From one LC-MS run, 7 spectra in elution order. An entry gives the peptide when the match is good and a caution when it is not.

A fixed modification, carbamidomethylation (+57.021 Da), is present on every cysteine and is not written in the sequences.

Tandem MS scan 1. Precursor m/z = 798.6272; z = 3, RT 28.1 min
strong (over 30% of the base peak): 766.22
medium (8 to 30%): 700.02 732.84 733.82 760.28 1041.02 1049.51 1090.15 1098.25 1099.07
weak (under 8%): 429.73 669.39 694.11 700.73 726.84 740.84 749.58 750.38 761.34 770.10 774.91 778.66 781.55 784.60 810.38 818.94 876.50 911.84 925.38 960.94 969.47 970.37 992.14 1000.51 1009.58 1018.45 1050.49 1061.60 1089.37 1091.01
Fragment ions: 669.39 is y(11)^2; 700.02 is y(18)-H3PO4^3; 732.84 is y(18)^3; 766.22 is precursor-H3PO4^3; 810.38 is y(13)^2; 818.94 is y(14)-H3PO4^2; 876.50 is y(15)-H3PO4^2; 911.84 is y(16)-H3PO4^2; 960.94 is y(16)^2; 1049.51 is y(18)-H3PO4^2; 1061.60 is b(19)-H3PO4^2; 1098.25 is y(18)^2
Call: VVCDADDS(ph)DS(ph)DVVS(ph)DKSGKR
How sure: weak, 45%
Not ruled out: VVCDADDS(ph)DS(ph)DVVSDKS(ph)GKR [very weak, 25%]; VVCDADDS(ph)DSDVVS(ph)DKS(ph)GKR [very weak, 25%]
Positional isomers that this scan does not fully resolve.
Neutral mass: 2392.860 Da

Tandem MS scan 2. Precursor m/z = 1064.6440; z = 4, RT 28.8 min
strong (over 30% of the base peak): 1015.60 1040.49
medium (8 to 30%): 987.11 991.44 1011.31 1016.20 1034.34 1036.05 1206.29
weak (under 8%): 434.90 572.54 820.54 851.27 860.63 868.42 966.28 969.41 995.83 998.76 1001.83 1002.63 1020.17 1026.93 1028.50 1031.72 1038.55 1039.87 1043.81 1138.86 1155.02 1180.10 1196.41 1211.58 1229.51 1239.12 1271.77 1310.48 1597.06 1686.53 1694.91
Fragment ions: none made
Call: none found
Neutral mass: 4254.547 Da

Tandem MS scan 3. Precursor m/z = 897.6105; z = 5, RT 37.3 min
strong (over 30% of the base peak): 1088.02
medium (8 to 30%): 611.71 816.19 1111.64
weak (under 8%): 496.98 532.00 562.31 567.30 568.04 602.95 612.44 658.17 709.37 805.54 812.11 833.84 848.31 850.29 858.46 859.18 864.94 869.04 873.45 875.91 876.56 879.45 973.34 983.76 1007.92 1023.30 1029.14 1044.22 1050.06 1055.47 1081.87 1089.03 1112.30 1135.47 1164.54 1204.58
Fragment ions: none made
Call: no reliable match
Neutral mass: 4483.016 Da

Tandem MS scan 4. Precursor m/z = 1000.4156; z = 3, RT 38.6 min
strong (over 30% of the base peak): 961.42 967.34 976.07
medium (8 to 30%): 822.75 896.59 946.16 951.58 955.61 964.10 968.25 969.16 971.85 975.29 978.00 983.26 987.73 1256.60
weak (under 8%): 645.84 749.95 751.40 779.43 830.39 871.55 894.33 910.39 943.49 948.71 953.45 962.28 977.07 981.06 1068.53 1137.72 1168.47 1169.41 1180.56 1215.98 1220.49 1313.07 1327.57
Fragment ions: 751.40 is y(6); 822.75 is b(17)-H3PO4^2; 953.45 is y(8); 967.34 is precursor-H3PO4^3; 975.29 is a(10); 1068.53 is y(9); 1169.41 is y(10); 1256.60 is y(11); 1327.57 is y(12)
Call: S(ph)GSGEMTSEGSHTKDVASTDSDSVLNYR as its M+2 isotope
How sure: very weak, 25%
Not ruled out: SGSGEMTSEGS(ph)HTKDVASTDSDSVLNYR as its M+2 isotope [very weak, 15%]; SGSGEMTS(ph)EGSHTKDVASTDSDSVLNYR as its M+2 isotope [very weak, 15%]; SGS(ph)GEMTSEGSHTKDVASTDSDSVLNYR as its M+2 isotope [very weak, 15%]
Positional isomers that this scan does not fully resolve.
Neutral mass: 2998.225 Da (M+2 peak)

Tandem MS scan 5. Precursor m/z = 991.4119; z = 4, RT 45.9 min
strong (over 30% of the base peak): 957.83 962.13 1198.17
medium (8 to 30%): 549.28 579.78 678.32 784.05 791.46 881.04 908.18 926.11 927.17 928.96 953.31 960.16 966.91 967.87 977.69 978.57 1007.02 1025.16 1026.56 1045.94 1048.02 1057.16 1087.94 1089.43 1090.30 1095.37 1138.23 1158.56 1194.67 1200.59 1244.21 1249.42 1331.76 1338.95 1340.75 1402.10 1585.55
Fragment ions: 549.28 is y(5); 579.78 is y(11)^2; 678.32 is y(6); 784.05 is b(14)^2; 791.46 is y(7); 957.83 is b(17)^2; 960.16 is y(17)^2; 1090.30 is y(19)^2; 1095.37 is b(29)^3; 1138.23 is b(30)^3 or b(21)-H3PO4^2; 1158.56 is y(11); 1198.17 is y(21)^2; 1249.42 is y(33)^3; 1338.95 is y(23)^2; 1340.75 is y(24)-H3PO4^2; 1402.10 is b(24)^2; 1585.55 is b(28)^2
Call: SQPHSSTSNQETS(ph)DSEMEMEAEHYPNGVLESVSTR as its M+2 isotope
How sure: very weak, 20%
Not ruled out: SQPHSSTSNQETSDS(ph)EMEMEAEHYPNGVLESVSTR as its M+2 isotope [very weak, 10%]; SQPHS(ph)STSNQETSDSEMEMEAEHYPNGVLESVSTR as its M+2 isotope [very weak, 10%]; SQPHSS(ph)TSNQETSDSEMEMEAEHYPNGVLESVSTR as its M+2 isotope [very weak, 10%]
Positional isomers that this scan does not fully resolve.
Neutral mass: 3961.618 Da (M+2 peak)

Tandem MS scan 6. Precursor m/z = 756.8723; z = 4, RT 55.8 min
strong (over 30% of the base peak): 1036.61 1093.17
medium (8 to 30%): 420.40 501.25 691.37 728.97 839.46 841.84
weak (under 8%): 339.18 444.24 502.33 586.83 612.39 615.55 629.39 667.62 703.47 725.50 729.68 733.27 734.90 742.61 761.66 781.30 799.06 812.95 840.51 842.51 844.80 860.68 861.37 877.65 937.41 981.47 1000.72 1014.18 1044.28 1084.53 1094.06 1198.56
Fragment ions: 339.18 is b(3)-H3PO4; 420.40 is y(8)^2; 444.24 is y(4); 501.25 is y(5); 502.33 is y(5)+i; 612.39 is y(6)-NH3; 629.39 is y(6); 691.37 is b(17)^3; 725.50 is y(7)-NH3; 728.97 is b(19)-H3PO4^3 or b(18)^3; 742.61 is y(7); 839.46 is y(8); 840.51 is y(8)+i; 841.84 is b(21)^3; 1036.61 is b(17)^2; 1044.28 is b(18)-H3PO4^2; 1093.17 is b(18)^2
Call: LRS(ph)FSMQDLTLIRDEDALPLQGPDGR as its M+1 isotope
How sure: weak, 45%
Not ruled out: LRSFS(ph)MQDLTLIRDEDALPLQGPDGR as its M+1 isotope [very weak, 30%]; LRSFSMQDLT(ph)LIRDEDALPLQGPDGR as its M+1 isotope [very weak, 15%]
Positional isomers that this scan does not fully resolve.
Neutral mass: 3023.460 Da (M+1 peak)

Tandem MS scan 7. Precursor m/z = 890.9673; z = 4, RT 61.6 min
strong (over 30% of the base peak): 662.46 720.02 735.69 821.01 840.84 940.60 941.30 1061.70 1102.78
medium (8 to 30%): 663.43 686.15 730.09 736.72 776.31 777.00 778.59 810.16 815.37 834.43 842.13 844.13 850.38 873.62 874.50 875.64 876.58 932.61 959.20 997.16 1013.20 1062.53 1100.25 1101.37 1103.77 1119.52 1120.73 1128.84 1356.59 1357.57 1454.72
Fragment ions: 662.46 is y(11)^2; 720.02 is y(12)^2; 735.69 is y(19)^3; 778.59 is y(20)^3; 850.38 is y(22)^3; 940.60 is y(16)^2; 941.30 is b(18)^2; 1102.78 is y(19)^2; 1119.52 is b(21)^2; 1356.59 is b(13); 1357.57 is b(13)+i
Call: AAMEALVVEVSKQPN(deam)IISQLDPVNEHMLNTIR
How sure: very weak, 30%
Not ruled out: AAMEALVVEVSKQ(deam)PNIISQLDPVNEHMLNTIR [very weak, 25%]; AAMEALVVEVSKQPNIISQ(deam)LDPVNEHMLNTIR [very weak, 10%]
Positional isomers that this scan does not fully resolve.
Neutral mass: 3559.840 Da

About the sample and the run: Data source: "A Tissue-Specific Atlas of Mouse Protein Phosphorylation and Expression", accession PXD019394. This one is from Mus musculus. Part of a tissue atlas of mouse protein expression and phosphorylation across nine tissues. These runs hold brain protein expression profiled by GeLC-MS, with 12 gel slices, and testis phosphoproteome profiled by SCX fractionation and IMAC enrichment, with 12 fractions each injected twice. Tissue protein extracts separated by SDS-PAGE (65 µg), gel slices digested in-gel with trypsin; phosphopeptides enriched by SCX fractionation and IMAC; LC-MS/MS on LTQ-Velos-Orbitrap. Conditions of this sample: run type: fraction series; material: testis; extract: phosphopeptides, SCX-IMAC enrichment; fraction: 11. The enzyme used for digestion was trypsin. The technique used to fragment the peptides was CID. MS2 resolution: low (0.5 m/z tolerance).